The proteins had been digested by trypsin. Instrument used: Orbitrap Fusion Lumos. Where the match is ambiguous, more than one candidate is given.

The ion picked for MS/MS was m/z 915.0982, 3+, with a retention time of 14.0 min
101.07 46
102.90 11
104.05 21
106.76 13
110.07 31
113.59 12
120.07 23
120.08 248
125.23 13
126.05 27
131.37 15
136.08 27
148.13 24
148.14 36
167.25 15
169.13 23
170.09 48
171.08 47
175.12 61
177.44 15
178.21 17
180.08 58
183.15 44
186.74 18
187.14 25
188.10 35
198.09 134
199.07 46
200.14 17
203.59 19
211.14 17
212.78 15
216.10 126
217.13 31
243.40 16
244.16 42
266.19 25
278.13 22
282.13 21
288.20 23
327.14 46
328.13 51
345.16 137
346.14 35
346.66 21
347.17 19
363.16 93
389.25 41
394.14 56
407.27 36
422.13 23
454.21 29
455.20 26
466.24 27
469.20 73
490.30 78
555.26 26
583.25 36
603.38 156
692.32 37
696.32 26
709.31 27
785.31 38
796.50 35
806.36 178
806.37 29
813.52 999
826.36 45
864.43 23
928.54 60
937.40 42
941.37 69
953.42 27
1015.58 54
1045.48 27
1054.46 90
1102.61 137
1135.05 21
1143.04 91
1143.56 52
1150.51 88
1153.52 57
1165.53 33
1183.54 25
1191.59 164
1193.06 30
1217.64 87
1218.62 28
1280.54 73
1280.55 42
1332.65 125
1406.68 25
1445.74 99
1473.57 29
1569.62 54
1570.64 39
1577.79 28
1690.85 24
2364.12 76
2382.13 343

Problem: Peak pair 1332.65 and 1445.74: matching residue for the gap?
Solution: Between the peaks lies a gap of 113.09, matching leucine or isoleucine (L/I), for which the residue mass is 113.08.

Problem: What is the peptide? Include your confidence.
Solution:
1) [-17.0265]-QSFPPVC[+57.0215]THNM[+15.9949]LDDSSDPILTTIR | probable

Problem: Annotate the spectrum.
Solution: 813.52 [y7] | 120.08 [F immonium] | 603.38 [y5] | 1102.61 [y10] | 1332.65 [y12] | 1445.74 [y13] | 1217.64 [y11] | 490.30 [y4] | 1280.54 [b11-H2O] | 175.12 [y1] | 928.54 [y8] | 1015.58 [y9] | 328.13 [b3-H2O] | 171.08 [a2] | 101.07 [Q immonium] | 199.07 [b2] | 183.15 [internal-PI-CO] | 389.25 [y3] | 407.27 [y7²⁺] | 796.50 [y7-NH3] | 346.14 [b3] | 110.07 [H immonium] | 454.21 [internal-PPVC[+57.0215]] | 709.31 [internal-PVC[+57.0215]THN] | 555.26 [internal-PPVC[+57.0215]T] | 288.20 [y2] | 104.05 [M immonium] | 211.14 [internal-PI]

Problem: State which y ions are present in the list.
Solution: y1, y2, y3, y4, y5, y7, y8, y9, y10, y11, y12 and y13.

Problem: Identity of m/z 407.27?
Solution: Peak m/z 407.27 -> y7²⁺: the last 7 residues (PILTTIR), charge 2+.

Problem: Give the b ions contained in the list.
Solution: b2 and b3.